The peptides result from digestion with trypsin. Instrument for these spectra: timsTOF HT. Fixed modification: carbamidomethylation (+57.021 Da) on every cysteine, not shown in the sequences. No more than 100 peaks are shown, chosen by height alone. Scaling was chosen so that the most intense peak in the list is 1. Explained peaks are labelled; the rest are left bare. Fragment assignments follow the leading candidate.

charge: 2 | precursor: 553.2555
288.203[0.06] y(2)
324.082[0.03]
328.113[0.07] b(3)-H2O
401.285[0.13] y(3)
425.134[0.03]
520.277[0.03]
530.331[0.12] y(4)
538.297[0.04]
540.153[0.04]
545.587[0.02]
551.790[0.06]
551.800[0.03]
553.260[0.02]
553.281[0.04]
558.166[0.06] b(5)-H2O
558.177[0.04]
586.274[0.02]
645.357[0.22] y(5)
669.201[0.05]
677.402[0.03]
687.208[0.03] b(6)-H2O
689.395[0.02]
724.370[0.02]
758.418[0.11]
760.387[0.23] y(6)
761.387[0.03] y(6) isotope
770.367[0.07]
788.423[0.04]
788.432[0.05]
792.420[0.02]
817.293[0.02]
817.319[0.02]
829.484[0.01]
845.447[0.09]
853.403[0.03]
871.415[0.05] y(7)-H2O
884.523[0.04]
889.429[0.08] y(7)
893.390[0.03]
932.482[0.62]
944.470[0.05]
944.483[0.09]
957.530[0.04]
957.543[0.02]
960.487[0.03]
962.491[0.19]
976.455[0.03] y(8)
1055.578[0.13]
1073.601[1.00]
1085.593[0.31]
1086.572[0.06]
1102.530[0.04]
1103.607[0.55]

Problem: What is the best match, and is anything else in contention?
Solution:
1. ESEDDELIR (very strong)

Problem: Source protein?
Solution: Phage protein (A0A7T0M773, Pseudomonas phage), residues 115 to 123 (shared; other genes: 1).

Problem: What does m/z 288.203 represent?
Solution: m/z 288.203 is labelled y(2), which refers to the last 2 residues (IR), charge 1+.

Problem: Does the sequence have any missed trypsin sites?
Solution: It has none.